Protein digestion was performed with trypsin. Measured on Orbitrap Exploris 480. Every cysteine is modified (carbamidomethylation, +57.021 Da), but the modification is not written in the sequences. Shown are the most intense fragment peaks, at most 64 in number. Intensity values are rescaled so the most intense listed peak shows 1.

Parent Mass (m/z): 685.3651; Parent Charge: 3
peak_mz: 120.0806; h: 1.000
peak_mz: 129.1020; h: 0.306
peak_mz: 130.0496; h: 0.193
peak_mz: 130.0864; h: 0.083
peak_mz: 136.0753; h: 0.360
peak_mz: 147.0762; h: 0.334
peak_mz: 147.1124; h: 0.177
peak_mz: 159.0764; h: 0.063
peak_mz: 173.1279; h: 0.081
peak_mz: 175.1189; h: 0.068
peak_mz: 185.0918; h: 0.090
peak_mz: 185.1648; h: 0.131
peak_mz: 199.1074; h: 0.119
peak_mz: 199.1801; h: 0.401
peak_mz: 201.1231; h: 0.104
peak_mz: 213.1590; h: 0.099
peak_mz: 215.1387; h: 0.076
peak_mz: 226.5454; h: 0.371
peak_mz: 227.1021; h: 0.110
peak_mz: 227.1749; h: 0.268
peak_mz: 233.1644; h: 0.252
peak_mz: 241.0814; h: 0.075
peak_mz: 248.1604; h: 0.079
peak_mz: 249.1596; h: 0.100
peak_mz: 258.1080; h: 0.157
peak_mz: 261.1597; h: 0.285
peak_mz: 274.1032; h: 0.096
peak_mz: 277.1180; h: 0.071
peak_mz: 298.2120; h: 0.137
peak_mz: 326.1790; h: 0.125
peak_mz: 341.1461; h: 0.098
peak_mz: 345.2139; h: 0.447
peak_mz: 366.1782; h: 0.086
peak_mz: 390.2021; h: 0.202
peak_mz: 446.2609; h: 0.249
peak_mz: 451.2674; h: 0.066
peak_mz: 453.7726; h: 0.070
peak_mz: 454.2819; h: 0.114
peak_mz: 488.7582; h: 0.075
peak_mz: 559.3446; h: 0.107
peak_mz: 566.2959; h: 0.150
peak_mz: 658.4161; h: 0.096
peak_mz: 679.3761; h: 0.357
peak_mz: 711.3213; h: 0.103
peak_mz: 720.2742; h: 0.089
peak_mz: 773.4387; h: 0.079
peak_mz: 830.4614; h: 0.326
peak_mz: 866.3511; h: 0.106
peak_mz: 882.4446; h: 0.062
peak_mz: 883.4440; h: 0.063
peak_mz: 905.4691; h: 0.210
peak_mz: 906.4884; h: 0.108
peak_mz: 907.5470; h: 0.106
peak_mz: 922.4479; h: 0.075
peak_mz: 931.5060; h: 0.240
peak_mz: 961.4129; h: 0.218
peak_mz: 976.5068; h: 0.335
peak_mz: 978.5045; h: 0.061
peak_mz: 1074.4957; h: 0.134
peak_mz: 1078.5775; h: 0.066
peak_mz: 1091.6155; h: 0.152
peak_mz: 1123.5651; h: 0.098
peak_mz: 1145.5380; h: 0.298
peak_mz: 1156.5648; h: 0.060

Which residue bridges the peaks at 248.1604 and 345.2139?
A gap of 97.0535 fits proline (P), residue mass 97.0528.

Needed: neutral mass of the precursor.
It comes to 2053.073 Da, via (m/z − 1.00728) × 3.

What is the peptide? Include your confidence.
SILHDLPEAFTGDVITPTK [0.99]

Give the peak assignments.
147.11 (y1), 248.16 (y2), 345.21 (y3), 446.26 (y4), 559.34 (y5), 658.42 (y6), 773.44 (y7), 830.46 (y8), 931.51 (y9), 1078.58 (y10), 201.12 (b2), 451.27 (b4), 566.30 (b5), 679.38 (b6), 905.47 (b8), 976.51 (b9), 488.76 (b9++), 1123.57 (b10), 129.10 (y1-H2O), 130.09 (y1-NH3), 173.13 (a2), 159.08 (int. TG), 185.16 (int. VI-CO), 199.11 (int. TP), 199.18 (int. IL-CO), 213.16 (int. VI), 215.14 (int. IT), 227.10 (int. PE), 227.17 (int. IL), 274.10 (int. TGD), 366.18 (int. LHD), 120.08 (Imm-F)

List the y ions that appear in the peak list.
y1, y2, y3, y4, y5, y6, y7, y8, y9 and y10.

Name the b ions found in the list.
b2, b4, b5, b6, b8, b9 and b10.